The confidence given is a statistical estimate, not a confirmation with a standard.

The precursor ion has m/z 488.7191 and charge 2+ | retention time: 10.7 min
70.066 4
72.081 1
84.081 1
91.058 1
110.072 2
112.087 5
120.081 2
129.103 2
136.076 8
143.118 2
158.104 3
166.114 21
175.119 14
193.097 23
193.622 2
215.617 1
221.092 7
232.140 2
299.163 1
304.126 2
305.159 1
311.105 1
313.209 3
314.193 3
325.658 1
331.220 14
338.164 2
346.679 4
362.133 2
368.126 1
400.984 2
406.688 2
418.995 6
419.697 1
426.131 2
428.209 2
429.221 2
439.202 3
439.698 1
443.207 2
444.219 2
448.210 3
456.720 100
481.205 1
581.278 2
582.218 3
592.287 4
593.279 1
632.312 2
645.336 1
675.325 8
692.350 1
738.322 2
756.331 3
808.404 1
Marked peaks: 175.119: y1 +R, 331.220: y2 +R, 305.159: y4²⁺ +YD, 221.092: b2 +GY, 368.126: b3 +M[Oxidation], 313.209: y2-H2O, 314.193: y2-NH3, 429.221: y3-NH3, 592.287: y4-NH3, 692.350: y5-CH4SO, 304.126: b3-CH4SO, 582.218: b5-CH4SO, 738.322: b6-CH4SO, 193.097: a2, 456.720: precursor-CH4SO²⁺, 426.131: internal M[Oxidation]YD, 112.087: imm(R-NH3), 136.076: imm(Y)
Possible peptides:
#1 GYM[Oxidation]YDRR - high
Modified residues: oxidation on M3
Chemical formula: C41H61N13O13S
Theoretical neutral mass: 975.4233 Da
Precursor error: +0.4 ppm
Explained intensity: 67%
Cleavages seen: 4 of 6
Protein: Proteasome subunit alpha (prcA, Q0RLT6)
Position in protein: 87-93
Taxon: Frankia alni
Neutral mass: 975.424 Da
Residues whose order the peaks leave open: G1-Y2, Y4-D5

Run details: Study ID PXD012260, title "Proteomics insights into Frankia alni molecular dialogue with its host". Sampled organism(s): Frankia alni ACN14a. Proteomic profiling of the nitrogen-fixing actinobacterium Frankia alni ACN14a to define proteins involved in its molecular dialogue with its actinorhizal plant host. Protease used: trypsin. MS used: Q Exactive.